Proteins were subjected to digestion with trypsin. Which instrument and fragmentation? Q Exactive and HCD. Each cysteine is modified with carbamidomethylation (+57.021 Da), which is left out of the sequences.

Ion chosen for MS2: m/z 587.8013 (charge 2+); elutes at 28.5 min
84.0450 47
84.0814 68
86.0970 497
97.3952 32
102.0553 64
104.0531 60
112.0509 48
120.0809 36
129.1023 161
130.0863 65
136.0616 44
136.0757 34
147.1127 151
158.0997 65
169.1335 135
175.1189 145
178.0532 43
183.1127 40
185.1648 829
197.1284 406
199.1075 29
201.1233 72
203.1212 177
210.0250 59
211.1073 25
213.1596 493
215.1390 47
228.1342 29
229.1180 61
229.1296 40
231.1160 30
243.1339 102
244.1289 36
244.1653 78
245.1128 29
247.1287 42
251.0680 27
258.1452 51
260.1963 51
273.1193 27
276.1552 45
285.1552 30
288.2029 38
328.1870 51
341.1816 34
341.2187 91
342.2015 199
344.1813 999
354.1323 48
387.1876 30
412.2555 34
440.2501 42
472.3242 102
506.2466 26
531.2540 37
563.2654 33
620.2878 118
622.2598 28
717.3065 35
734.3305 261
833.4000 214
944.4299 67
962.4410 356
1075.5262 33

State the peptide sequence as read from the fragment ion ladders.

The precursor at m/z 587.8013 with charge 2+ has a neutral mass of 1173.588 Da.

y series from the C-terminal end, starting value H2O + H+ (19.018):
y1 147.1127: +128.0949 = K
y2 276.1552: +129.0425 = E
y4 506.2466: +230.0914 = maybe E + T, or M + V; order not shown
y5 563.2654: +57.0188 = G
y6 620.2878: +57.0224 = G
y7 734.3305: +114.0427 = N
y8 833.4000: +99.0695 = V
y9 962.4410: +129.0410 = E
y10 1075.5262: +113.0852 = L/I
The whole peptide (MH+) lies 99.07 above the last y ion, matching V

b ions, from the N-terminus, starting at a proton (1.007):
b2 213.1596: +212.1523 = maybe L/I + V; order not shown
b3 342.2015: +129.0419 = E

These steps get as far as VLEVNGG<gap 230.0914>EK, leaving the gaps open. L = Leu or Ile.

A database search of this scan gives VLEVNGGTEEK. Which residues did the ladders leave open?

TE accounts for the 230.0914 gap (calc. 230.090).
Total: 1173.588 Da calculated, 1173.588 Da from the precursor.

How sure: firm, 99%
Peak assignments: {"E-H2O immonium": 84.0450, "K-NH3 immonium": 84.0814, "L/I immonium": 86.0970, "E immonium": 102.0553, "y1-H2O": 129.1023, "y1-NH3": 130.0863, "y1": 147.1127, "a2": 185.1648, "int EV-CO": 201.1233, "int EV-H2O": 211.1073, "b2": 213.1596, "int LE-CO": 215.1390, "int EV": 229.1180, "int LE": 243.1339, "y2-H2O": 258.1452, "y2": 276.1552, "b3": 342.2015, "y3-H2O": 387.1876, "y4": 506.2466, "y5": 563.2654, "y6": 620.2878, "y7-NH3": 717.3065, "y7": 734.3305, "y8": 833.4000, "y9-H2O": 944.4299, "y9": 962.4410, "y10": 1075.5262}